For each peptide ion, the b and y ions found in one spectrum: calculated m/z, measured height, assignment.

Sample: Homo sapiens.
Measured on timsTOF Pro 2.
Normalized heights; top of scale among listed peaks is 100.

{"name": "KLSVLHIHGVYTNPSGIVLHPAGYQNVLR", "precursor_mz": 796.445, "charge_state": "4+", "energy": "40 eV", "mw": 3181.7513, "peaks": {"288.203": [43, "y2"],"315.190": [24, "y5(2+)"],"387.271": [14, "y3"],"428.287": [31, "b4"],"464.790": [52, "b8(2+)"],"493.301": [100, "b9(2+)"],"501.314": [52, "y4"],"509.277": [41, "y9(2+)"],"541.371": [14, "b5"],"542.835": [27, "b10(2+)"],"577.807": [71, "y10(2+)"],"624.367": [38, "b11(2+)"],"634.349": [27, "y11(2+)"],"678.430": [23, "b6"],"683.883": [92, "y12(2+)"],"731.912": [78, "b13(2+)"],"740.425": [43, "y13(2+)"],"791.514": [12, "b7"],"792.436": [73, "y6"],"812.452": [12, "y15(2+)"],"849.458": [57, "y7"],"852.465": [69, "b16(2+)"],"860.978": [89, "y16(2+)"],"920.495": [11, "y8"],"928.573": [29, "b8"],"968.524": [27, "y18(2+)"],"1015.083": [83, "b19(2+)"],"1017.548": [71, "y9"],"1050.055": [89, "y19(2+)"],"1083.613": [74, "b20(2+)"],"1084.663": [45, "b10"],"1154.607": [53, "y10"],"1196.630": [24, "y22(2+)"],"1247.726": [22, "b11"],"1267.691": [49, "y11"],"1366.759": [34, "y12"]}}

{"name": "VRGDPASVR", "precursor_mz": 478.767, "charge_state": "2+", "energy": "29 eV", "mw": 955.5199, "peaks": {"274.187": [65, "y2"],"428.225": [53, "b4"],"432.257": [80, "y4"],"529.309": [100, "y5"],"596.315": [38, "b6"],"644.336": [58, "y6"],"683.347": [27, "b7"],"701.358": [66, "y7"],"782.416": [10, "b8"]}}

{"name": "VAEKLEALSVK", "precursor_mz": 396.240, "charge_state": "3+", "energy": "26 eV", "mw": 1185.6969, "peaks": {"300.155": [23, "b3"],"333.213": [100, "y3"],"446.297": [52, "y4"],"517.334": [23, "y5"],"646.377": [81, "y6"],"759.461": [28, "y7"],"887.556": [10, "y8"]}}

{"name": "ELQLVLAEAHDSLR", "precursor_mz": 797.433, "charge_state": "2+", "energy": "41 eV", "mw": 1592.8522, "peaks": {"371.193": [63, "b3"],"375.235": [100, "y3"],"484.277": [26, "b4"],"490.262": [40, "y4"],"583.345": [45, "b5"],"627.321": [55, "y5"],"696.429": [25, "b6"],"698.358": [24, "y6"],"767.466": [46, "b7"],"827.401": [57, "y7"],"898.438": [74, "y8"],"1011.522": [49, "y9"],"1110.590": [47, "y10"],"1223.674": [37, "y11"],"1351.733": [58, "y12"]}}

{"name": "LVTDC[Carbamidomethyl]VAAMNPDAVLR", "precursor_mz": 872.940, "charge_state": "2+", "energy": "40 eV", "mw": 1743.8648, "peaks": {"213.160": [10, "b2"],"314.207": [22, "b3"],"429.234": [47, "b4"],"458.309": [17, "y4"],"573.336": [21, "y5"],"589.265": [37, "b5"],"670.388": [55, "y6"],"688.333": [33, "b6"],"784.431": [39, "y7"],"830.408": [28, "b8"],"915.472": [100, "y8"],"961.448": [20, "b9"],"986.509": [70, "y9"],"1057.546": [64, "y10"],"1156.614": [17, "y11"],"1316.645": [20, "y12"],"1532.720": [8, "y14"]}}